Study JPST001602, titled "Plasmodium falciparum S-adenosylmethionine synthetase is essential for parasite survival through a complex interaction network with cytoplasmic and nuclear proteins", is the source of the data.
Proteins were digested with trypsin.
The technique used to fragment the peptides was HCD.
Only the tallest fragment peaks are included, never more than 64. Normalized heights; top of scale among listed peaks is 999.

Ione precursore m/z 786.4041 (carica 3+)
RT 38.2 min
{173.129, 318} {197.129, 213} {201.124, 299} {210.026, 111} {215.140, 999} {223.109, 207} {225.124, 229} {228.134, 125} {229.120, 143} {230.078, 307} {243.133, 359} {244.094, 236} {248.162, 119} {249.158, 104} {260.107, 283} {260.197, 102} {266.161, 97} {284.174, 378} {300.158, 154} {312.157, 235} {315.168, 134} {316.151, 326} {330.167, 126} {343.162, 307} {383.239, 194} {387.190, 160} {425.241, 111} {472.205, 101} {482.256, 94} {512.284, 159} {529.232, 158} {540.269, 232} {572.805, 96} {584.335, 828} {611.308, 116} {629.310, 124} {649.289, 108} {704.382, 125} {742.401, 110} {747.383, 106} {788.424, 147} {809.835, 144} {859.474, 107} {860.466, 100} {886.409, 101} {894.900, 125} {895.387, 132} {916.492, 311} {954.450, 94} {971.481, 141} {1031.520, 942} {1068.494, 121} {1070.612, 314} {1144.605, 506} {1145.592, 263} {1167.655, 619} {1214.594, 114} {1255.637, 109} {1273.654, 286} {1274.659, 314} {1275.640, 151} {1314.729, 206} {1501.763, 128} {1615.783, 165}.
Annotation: y2 284.174, y3 383.239, y4 512.284, y6 788.424, y7 859.474, y8 916.492, y9 1031.520, y10 1144.605, y10^2 572.805, y11 1273.654, y13 1501.763, y14 1615.783, b2 243.133, b3 330.167, b6 629.310, b7 742.401, b9 971.481, y2-H2O 266.161, y11-H2O 1255.637, b2-H2O 225.124, b3-H2O 312.157, b4-H2O 425.241, b5-H2O 540.269, b6-H2O 611.308, b9-NH3 954.450, a2 215.140, internal LS-CO 173.129, internal LS 201.124, internal IN 228.134, internal LD 229.120, internal ND 230.078, internal N[+0.9840]GA 244.094, internal LDA 300.158, internal SLD 316.151, internal IND 343.162, internal SLDA 387.190, internal NDIE 472.205, y11 M+1 1274.659
Candidate sequences:
- ELSLDAINDIELN[+0.9840]GAYIEVHK (confidence 0.99)
PTMs: deamidation on N13; Molecular formula: C104H165N25O37; Monoisotopic mass: 2356.1798 Da; Error: +4.5 ppm; Order taken from the database: E1-L2, L4-A6, Y16-I17, H20-K21